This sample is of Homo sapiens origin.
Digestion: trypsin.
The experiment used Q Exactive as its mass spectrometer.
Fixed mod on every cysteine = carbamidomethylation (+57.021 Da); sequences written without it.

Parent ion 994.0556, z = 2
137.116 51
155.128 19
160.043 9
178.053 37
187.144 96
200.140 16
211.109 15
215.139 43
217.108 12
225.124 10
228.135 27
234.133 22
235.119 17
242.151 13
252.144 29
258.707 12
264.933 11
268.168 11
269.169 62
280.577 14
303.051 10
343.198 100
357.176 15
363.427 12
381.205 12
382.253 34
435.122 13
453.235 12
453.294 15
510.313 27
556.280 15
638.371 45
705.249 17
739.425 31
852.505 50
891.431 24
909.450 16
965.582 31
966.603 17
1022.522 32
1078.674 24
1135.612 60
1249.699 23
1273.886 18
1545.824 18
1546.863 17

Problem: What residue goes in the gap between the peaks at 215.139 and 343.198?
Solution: Gap of 128.059 observed, consistent with residue mass 128.059 for glutamine (Q).

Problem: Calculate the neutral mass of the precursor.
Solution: In daltons, 1986.097, from (m/z − 1.00728) × 2.

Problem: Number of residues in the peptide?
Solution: Residue count: 19.

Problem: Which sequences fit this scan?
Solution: TIQVENSHLILTGAGALNK[Label:13C(6)15N(2)]
Confidence: 0.99

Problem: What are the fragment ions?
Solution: 155.128 y1 | 269.169 y2 | 382.253 y3 | 453.294 y4 | 510.313 y5 | 638.371 y7 | 739.425 y8 | 852.505 y9 | 965.582 y10 | 1078.674 y11 | 1545.824 y15 | 215.139 b2 | 343.198 b3 | 909.450 b8 | 1022.522 b9 | 1135.612 b10 | 137.116 y1-H2O | 252.144 y2-NH3 | 891.431 b8-H2O | 187.144 a2 | 200.140 int QV-CO | 228.135 int QV | 242.151 int IQ | 357.176 int QVE

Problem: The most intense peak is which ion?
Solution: The peak at m/z 343.198 is the ion b3, which here means the first 3 residues (TIQ), charge 1+.

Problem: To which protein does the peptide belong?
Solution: Acetyl-CoA carboxylase 1 (ACACA, Q13085), residues 1838 to 1856.